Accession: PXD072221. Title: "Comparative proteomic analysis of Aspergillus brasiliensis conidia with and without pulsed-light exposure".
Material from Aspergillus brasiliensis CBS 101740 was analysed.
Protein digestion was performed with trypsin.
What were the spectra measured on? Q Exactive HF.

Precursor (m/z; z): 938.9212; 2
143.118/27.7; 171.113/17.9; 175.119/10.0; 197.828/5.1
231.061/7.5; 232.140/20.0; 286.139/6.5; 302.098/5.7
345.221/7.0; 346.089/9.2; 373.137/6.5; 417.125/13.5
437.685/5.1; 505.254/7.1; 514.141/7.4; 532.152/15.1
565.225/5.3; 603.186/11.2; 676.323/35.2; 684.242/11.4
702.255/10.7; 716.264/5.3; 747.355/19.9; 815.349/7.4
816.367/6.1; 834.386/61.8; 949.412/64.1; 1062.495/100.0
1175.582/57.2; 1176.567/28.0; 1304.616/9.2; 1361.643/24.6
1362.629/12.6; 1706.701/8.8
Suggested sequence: AVDDDGEILDSAGNC[Carbamidomethyl]IGR (near certain, 99%)
Modifications: carbamidomethylation on C15
Elemental formula: C74H121N23O32S
Mass error: +0.5 ppm
Matched intensity: 83%
Protein match: DUF6987 domain-containing protein (ASPBRDRAFT_130294, A0A1L9UDQ2)
Position in protein: 710-727
Organism: Aspergillus brasiliensis
Precursor neutral mass: 1875.828 Da
Peak annotations: y10 1062.495, y9 949.412, y8 834.386, y11 1175.582, y6 676.323, a2 143.118, y13 1361.643, y2 232.140, y7 747.355, b2 171.113, internal DDGE 417.125, b7-H2O 684.242, b7 702.255, y1 175.119, y12 1304.616, internal DDD 346.089, internal DD 231.061, b8 815.349, y4 505.254, y3 345.221, b3 286.139, y8-H2O 816.367, internal DGE 302.098